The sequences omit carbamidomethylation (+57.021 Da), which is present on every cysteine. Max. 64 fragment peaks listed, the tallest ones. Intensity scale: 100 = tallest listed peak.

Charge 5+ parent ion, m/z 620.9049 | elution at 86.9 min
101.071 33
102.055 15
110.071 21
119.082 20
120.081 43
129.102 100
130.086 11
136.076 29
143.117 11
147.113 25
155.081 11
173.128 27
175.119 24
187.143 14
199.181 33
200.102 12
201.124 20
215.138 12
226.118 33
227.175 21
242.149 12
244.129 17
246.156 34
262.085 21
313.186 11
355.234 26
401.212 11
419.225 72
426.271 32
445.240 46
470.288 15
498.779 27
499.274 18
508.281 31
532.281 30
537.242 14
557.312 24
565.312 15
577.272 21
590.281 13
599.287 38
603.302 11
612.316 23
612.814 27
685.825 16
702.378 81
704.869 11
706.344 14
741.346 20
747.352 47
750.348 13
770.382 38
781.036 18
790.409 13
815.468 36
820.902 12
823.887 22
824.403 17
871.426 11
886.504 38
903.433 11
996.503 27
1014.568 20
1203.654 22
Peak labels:
y1: 147.11
y4: 419.23
b4: 470.29
b12++: 704.87
y1-H2O: 129.10
y1-NH3: 130.09
y4-H2O: 401.21
a2: 201.12
Imm-Q: 101.07
Imm-E: 102.06
Imm-H: 110.07
Imm-Y: 136.08
Sequence: LDKLPVHVYEVDEEADKDEDAASLGSQK
Estimated probability: 0.60
Other candidates: something unlisted 0.40
Neutral mass: 3099.488 Da

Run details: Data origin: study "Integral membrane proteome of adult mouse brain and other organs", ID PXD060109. Taxon: Mus musculus. The sample: genotype: wild type; material: lung; extract: integral membrane fraction (carbonate-extracted); time: adult. Protease for the digest: trypsin.